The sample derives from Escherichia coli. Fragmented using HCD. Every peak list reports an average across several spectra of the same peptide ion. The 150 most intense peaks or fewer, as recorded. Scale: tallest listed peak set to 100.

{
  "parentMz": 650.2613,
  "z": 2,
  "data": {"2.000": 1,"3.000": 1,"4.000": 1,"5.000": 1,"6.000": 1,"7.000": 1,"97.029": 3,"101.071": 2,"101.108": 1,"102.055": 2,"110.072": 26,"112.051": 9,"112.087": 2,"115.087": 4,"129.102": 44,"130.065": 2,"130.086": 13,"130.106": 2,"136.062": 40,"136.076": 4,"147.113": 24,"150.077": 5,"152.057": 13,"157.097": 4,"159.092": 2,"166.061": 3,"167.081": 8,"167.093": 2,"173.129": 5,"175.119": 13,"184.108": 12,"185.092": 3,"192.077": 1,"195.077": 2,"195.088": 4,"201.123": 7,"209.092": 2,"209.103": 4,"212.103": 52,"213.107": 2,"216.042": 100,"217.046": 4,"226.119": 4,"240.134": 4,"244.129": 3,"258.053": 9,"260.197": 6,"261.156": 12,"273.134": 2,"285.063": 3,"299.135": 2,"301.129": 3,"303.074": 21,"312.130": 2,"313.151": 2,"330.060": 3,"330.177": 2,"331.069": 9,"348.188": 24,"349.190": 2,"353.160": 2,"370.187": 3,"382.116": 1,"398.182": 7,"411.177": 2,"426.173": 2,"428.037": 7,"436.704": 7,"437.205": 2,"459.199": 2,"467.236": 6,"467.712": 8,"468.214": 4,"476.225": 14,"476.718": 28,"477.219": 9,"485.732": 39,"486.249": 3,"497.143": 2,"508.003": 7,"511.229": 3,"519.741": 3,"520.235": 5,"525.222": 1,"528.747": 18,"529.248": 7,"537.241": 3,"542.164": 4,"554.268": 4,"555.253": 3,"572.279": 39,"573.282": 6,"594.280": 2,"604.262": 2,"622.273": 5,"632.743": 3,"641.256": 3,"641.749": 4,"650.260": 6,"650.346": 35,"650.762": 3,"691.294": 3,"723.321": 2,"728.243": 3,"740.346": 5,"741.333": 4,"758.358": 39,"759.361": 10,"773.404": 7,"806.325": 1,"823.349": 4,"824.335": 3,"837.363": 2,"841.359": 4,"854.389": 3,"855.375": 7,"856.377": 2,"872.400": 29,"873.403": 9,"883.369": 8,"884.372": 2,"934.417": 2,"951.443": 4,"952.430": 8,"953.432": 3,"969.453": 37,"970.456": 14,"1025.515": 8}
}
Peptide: Y(ph)SPNWSHSNK
Estimated probability: 70%
Also possible: YS(ph)PNWSHSNK (confidence 30%)
Too few site-determining ions to place the modification firmly.
From protein: Cytochrome bo(3) ubiquinol oxidase subunit 2 (cyoA, P0ABJ1)
Species: Escherichia coli
Fragment ions under the best match:
imm(K) 101.108
imm(H) 110.072
y1-H2O 129.102
y1-NH3 130.086
y1-H2O isotope 130.106
imm(Y) 136.076
y1 147.113
internal SP-CO 157.097
imm(W) 159.092
internal SP-H2O 167.081
internal PN-CO 184.108
internal SP 185.092
internal PN 212.103
internal PN isotope 213.107
a1 216.042
a1 isotope 217.046
y2-NH3 244.129
y2 261.156
internal NW-CO 273.134
internal SPN 299.135
internal NW 301.129
a2 303.074
internal SHS 312.130
y3-H2O 330.177
b2 331.069
y3 348.188
y3 isotope 349.190
internal PNW 398.182
internal WSH 411.177
internal SHSN 426.173
y7++ 436.704
y7++ isotope 437.205
y4-H2O 467.236
y8-H2O++ 476.225
y8-NH3++ 476.718
y8-NH3++ isotope 477.219
y9-H2O++ 519.741
y9-NH3++ 520.235
internal NWSH 525.222
y9++ 528.747
y9++ isotope 529.248
b4 542.164
y5-H2O 554.268
y5-NH3 555.253
y5 572.279
y5 isotope 573.282
internal PNWSH 622.273
precursor-H2O++ 641.256
precursor-NH3++ 641.749
precursor++ 650.260
precursor++ isotope 650.762
b5 728.243
y6-H2O 740.346
y6-NH3 741.333
y6 758.358
y6 isotope 759.361
y7-H2O 854.389
y7-NH3 855.375
y7-NH3 isotope 856.377
y7 872.400
y7 isotope 873.403
y8-H2O 951.443
y8-NH3 952.430
y8-NH3 isotope 953.432
y8 969.453
y8 isotope 970.456